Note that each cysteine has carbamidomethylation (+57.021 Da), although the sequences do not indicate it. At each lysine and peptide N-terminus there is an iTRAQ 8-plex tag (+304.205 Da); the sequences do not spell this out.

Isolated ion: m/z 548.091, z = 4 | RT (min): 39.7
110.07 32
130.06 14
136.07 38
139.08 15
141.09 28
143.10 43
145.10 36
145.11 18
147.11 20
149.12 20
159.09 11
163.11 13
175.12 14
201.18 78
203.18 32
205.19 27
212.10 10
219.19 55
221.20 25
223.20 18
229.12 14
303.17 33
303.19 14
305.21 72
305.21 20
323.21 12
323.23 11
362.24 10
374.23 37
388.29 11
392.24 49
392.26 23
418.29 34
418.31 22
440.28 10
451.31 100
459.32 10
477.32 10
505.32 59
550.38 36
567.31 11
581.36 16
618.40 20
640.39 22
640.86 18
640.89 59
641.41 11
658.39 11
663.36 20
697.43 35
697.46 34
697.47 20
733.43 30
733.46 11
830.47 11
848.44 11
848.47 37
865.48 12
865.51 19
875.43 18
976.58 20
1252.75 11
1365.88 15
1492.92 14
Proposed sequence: SILDDKLVFVK
Probability: 99%
Formula: C81[13C]21H173N22[15N]3O26
Theoretical neutral mass: 2188.3599 Da
Matched intensity: 35%
Cleavages seen: 10 of 10
Protein: Anoctamin (ANO6, A0ABI8AKQ5)
Taxon: Felis catus
Observed mass: 2188.335 Da
Fragment matches:
* 305.21 = whole tag
* 392.24 = b1
* 451.31 = y1
* 477.32 = a2
* 505.32 = b2
* 550.38 = y2
* 618.40 = b3
* 640.89 = b6^2+
* 697.43 = b7^2+
* 697.46 = y3
* 733.43 = b4
* 830.47 = b5-H2O
* 848.47 = b5
* 1492.92 = b8

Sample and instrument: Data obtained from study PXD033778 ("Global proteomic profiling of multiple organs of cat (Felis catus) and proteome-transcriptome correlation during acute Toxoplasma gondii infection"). Taxonomy: Felis catus. Recorded for this sample: time: 7 days post-infection. The proteins underwent trypsin digestion. For these measurements the instrument was TripleTOF 5600.